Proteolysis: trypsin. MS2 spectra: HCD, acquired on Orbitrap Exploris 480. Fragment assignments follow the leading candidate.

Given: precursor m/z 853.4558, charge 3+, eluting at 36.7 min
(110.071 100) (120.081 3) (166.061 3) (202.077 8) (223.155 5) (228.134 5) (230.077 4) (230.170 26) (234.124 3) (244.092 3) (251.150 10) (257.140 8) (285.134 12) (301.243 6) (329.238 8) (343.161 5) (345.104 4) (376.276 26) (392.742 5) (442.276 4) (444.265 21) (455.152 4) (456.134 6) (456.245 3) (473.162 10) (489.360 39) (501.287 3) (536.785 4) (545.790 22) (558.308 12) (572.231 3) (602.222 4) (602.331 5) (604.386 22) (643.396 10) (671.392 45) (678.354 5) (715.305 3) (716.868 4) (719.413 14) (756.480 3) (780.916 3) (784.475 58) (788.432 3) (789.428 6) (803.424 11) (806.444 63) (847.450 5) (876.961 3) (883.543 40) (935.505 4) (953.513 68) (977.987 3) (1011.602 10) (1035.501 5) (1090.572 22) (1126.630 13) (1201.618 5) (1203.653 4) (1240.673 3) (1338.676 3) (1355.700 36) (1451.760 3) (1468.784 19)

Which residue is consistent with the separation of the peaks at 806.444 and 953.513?
The gap amounts to 147.069; the matching residue is phenylalanine (F) at residue mass 147.068.

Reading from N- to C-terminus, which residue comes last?
K, lysine.

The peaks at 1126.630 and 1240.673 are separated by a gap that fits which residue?
Between the peaks lies a gap of 114.043, matching asparagine (N), for which the residue mass is 114.043.

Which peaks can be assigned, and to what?
imm(H) = 110.07, imm(F) = 120.08, internal-LH-CO = 223.16, internal-VQ = 228.13, internal-DN = 230.08, intact tag = 230.17, internal-QD = 244.09, internal-LH = 251.15, internal-HF-CO = 257.14, internal-HF = 285.13, a1 = 301.24, b1 = 329.24, internal-VQD = 343.16, internal-DND = 345.10, y1 = 376.28, b2 = 444.27, internal-LVQD = 456.25, internal-QDND = 473.16, y2 = 489.36, b3 = 501.29, y7-H2O²⁺ = 536.79, y7²⁺ = 545.79, b4 = 558.31, y8²⁺ = 602.33, y3 = 604.39, a5 = 643.40, b5 = 671.39, y10²⁺ = 716.87, y4 = 719.41, a6 = 756.48, b6 = 784.48, y5-H2O = 788.43, b13²⁺ = 803.42, y5 = 806.44, parent-H2O³⁺ = 847.45, b14²⁺ = 876.96, b7 = 883.54, y6-H2O = 935.51, y6 = 953.51, b16²⁺ = 977.99, b8 = 1011.60, b17²⁺ = 1035.50, y7 = 1090.57, b9 = 1126.63, y8 = 1203.65, b10 = 1240.67, b11-NH3 = 1338.68, b11 = 1355.70, b12-NH3 = 1451.76, b12 = 1468.78

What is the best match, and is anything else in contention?
[+229.1629]-VDGGILVQDNDLHFSDDIK[+229.1629] [99%]

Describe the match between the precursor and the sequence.
Theoretical m/z = 853.4549, thus error = +1.0 ppm.

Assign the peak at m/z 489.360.
The annotation at m/z 489.360 is y2, which stands for the last 2 residues (IK), charge 1+.

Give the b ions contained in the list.
b1, b2, b3, b4, b5, b6, b7, b8, b9, b10, b11, b12, b13, b14, b16 and b17.